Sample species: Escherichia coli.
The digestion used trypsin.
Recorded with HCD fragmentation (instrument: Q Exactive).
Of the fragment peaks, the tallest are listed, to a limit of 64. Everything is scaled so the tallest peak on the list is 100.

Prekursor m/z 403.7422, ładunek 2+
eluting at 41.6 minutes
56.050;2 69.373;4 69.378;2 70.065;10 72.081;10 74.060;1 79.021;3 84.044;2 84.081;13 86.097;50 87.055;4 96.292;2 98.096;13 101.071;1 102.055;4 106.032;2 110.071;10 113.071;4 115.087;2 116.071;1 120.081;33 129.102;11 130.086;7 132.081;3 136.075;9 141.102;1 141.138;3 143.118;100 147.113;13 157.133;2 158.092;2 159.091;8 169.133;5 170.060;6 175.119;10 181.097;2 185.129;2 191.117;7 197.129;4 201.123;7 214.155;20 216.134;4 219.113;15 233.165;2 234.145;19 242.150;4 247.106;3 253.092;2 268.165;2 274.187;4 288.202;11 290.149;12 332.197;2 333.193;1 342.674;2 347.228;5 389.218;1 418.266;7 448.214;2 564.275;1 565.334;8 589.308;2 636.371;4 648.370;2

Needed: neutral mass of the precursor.
805.470 Da, obtained as 2 × (m/z − 1.00728).

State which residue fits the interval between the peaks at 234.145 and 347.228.
Gap of 113.083 observed, consistent with residue mass 113.084 for leucine or isoleucine (L/I).

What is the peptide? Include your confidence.
[Carbamidomethyl]-LAFALSK
Assignment confidence: 0.90

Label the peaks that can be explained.
84.081	immonium K-NH3
86.097	immonium L/I
120.081	immonium F
129.102	y1-H2O
130.086	y1-NH3
143.118	a1
147.113	y1
157.133	int AL-CO
185.129	int AL
191.117	int AF-CO
201.123	y4-NH3 2+
214.155	a2
216.134	y2-H2O
219.113	int AF
234.145	y2
242.150	b2
290.149	int AFA
332.197	int FAL
347.228	y3
389.218	b3
418.266	y4
565.334	y5
636.371	y6

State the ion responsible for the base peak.
m/z 143.118, ion a1, the first residue (L), charge 1+, minus CO.

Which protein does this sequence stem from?
Tol-Pal system protein TolB (tolB, P0A857), residues 258 to 264.

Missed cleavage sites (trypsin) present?
No.

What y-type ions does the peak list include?
y1, y2, y3, y4, y5 and y6.